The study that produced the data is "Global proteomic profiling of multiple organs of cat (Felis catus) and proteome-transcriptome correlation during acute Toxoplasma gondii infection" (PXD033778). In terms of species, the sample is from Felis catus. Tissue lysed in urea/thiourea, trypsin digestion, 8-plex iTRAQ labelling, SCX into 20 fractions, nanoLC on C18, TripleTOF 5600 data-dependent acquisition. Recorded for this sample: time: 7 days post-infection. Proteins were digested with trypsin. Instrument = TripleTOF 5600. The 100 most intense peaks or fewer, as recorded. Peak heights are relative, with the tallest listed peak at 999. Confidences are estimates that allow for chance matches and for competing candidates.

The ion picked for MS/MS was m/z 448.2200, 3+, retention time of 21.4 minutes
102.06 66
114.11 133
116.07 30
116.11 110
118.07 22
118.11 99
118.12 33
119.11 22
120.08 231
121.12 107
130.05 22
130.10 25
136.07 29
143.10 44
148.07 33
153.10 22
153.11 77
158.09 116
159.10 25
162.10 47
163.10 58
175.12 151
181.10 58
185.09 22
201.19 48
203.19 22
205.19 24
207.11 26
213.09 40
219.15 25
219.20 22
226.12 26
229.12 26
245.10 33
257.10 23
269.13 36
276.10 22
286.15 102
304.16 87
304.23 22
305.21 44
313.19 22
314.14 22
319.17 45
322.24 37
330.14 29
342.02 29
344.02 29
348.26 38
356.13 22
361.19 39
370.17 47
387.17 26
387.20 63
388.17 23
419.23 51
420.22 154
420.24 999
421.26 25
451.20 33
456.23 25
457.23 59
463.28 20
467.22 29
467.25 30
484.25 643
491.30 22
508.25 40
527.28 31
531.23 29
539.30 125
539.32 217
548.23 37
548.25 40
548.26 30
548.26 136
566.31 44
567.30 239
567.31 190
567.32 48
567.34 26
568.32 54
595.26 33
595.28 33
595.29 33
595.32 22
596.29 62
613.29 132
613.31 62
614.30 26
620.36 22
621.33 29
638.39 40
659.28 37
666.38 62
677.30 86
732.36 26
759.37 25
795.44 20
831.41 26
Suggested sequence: (itraq8)-DFVEPM(ox)ER
Confidence: 99%
Modified residues: an iTRAQ 8-plex tag on the N-terminus and oxidation on M6; Elemental formula: C51[13C]7H91N14[15N]O19S; Calculated mass: 1341.6542 Da; Error: -11.9 ppm; Cleavages seen: 7 of 7; Protein's organism: Felis catus; Precursor neutral mass: 1341.638 Da; Stretches of unproven order: none
Annotated peaks: 102.06 immonium E; 114.11 reporter ion; 116.11 reporter ion; 118.11 reporter ion; 118.12 reporter ion; 119.11 reporter ion; 121.12 reporter ion; 175.12 y1; 286.15 y2-18; 304.16 y2; 305.21 tag ion; 330.14 y5-18^2; 420.24 b1; 451.20 y3; 484.25 y4-64; 539.32 a2; 548.25 y4; 567.31 b2; 568.32 b2 M+1; 638.39 a3; 659.28 y5-18; 666.38 b3; 677.30 y5